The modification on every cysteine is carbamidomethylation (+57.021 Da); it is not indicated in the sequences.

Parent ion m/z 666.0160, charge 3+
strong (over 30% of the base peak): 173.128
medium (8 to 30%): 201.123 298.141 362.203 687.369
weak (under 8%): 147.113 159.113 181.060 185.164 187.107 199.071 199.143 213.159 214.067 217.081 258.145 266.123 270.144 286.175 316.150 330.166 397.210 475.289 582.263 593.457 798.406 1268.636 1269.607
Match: TVESVVLSTQHQPDISQK [strong, 90%]
Formula: C85H142N24O31; Precursor error: -0.6 ppm; Intensity explained: 94%; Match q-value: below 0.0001; Order not fixed by the main ion series: T1-V2, S4-L7, S8-Q12, P13-D14, S16-Q17
Peak assignments: 147.11 (y1), 362.20 (y3), 475.29 (y4), 687.37 (y6), 1268.64 (y11), 201.12 (b2), 330.17 (b3), 258.15 (y2-NH3), 798.41 (y7-NH3), 173.13 (a2), 159.11 (int. SV-CO), 185.16 (int. VL-CO), 187.11 (int. SV), 199.07 (int. ES-H2O), 199.14 (int. VV), 213.16 (int. VL), 217.08 (int. ES), 266.12 (int. QH), 286.18 (int. SVV), 298.14 (int. VES-H2O), 316.15 (int. VES)

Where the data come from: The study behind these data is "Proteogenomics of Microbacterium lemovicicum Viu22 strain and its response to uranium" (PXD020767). The biological source of the sample is Microbacterium sp. LEw-1055. Conditions of this sample: strain: Viu22. Proteolysis: trypsin. Measured on Q Exactive HF.